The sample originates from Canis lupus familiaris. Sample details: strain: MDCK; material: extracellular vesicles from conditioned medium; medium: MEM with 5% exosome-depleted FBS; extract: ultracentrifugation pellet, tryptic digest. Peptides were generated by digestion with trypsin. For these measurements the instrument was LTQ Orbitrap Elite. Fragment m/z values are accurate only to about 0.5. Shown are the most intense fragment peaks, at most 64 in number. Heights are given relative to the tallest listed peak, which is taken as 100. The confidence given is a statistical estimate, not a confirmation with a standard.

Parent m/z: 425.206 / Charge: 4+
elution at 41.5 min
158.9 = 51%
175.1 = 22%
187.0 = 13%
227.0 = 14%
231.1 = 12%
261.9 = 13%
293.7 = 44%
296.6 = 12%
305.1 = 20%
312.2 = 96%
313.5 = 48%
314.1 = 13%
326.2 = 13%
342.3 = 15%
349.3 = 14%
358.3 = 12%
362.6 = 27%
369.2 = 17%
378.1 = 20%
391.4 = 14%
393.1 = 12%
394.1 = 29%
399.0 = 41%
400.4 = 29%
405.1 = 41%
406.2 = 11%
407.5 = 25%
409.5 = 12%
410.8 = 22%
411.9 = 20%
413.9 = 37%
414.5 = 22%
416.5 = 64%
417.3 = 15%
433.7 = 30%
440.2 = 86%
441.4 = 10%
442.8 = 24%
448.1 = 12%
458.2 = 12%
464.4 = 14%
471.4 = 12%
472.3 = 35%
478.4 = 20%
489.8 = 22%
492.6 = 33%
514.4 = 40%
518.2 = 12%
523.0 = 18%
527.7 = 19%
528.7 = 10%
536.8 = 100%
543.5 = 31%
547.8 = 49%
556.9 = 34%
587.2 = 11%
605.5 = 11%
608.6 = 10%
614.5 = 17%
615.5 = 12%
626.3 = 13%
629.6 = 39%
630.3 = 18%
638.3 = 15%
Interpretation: [Carbamidomethyl]-RKEDEVEEWQHR
Match confidence: 65%
Other candidates: RK[Carbamidomethyl]EDEVEEWQHR, probability 15%; another sequence or form, probability 20%
Observed mass: 1696.795 Da
Ions assigned (best match):
158.9 = 51% = imm W
175.1 = 22% = y1
187.0 = 13% = ?
227.0 = 14% = ?
231.1 = 12% = ?
261.9 = 13% = ?
293.7 = 44% = b4^2+
296.6 = 12% = ?
305.1 = 20% = ?
312.2 = 96% = y2
313.5 = 48% = ?
314.1 = 13% = ?
326.2 = 13% = ?
342.3 = 15% = b2
349.3 = 14% = ?
358.3 = 12% = b5^2+ or b8^3+
362.6 = 27% = ?
369.2 = 17% = ?
378.1 = 20% = ?
391.4 = 14% = ?
393.1 = 12% = ?
394.1 = 29% = ?
399.0 = 41% = ?
400.4 = 29% = ?
405.1 = 41% = ?
406.2 = 11% = ?
407.5 = 25% = ?
409.5 = 12% = ?
410.8 = 22% = ?
411.9 = 20% = ?
413.9 = 37% = ?
414.5 = 22% = ?
416.5 = 64% = ?
417.3 = 15% = ?
433.7 = 30% = ?
440.2 = 86% = y3
441.4 = 10% = y3 isotope
442.8 = 24% = y6^2+
448.1 = 12% = ?
458.2 = 12% = ?
464.4 = 14% = ?
471.4 = 12% = b3
472.3 = 35% = b7^2+
478.4 = 20% = ?
489.8 = 22% = ?
492.6 = 33% = y7^2+
514.4 = 40% = ?
518.2 = 12% = ?
523.0 = 18% = ?
527.7 = 19% = ?
528.7 = 10% = ?
536.8 = 100% = b8^2+
543.5 = 31% = ?
547.8 = 49% = ?
556.9 = 34% = y8^2+
587.2 = 11% = ?
605.5 = 11% = ?
608.6 = 10% = ?
614.5 = 17% = y9^2+
615.5 = 12% = ?
626.3 = 13% = y4
629.6 = 39% = b9^2+
630.3 = 18% = ?
638.3 = 15% = ?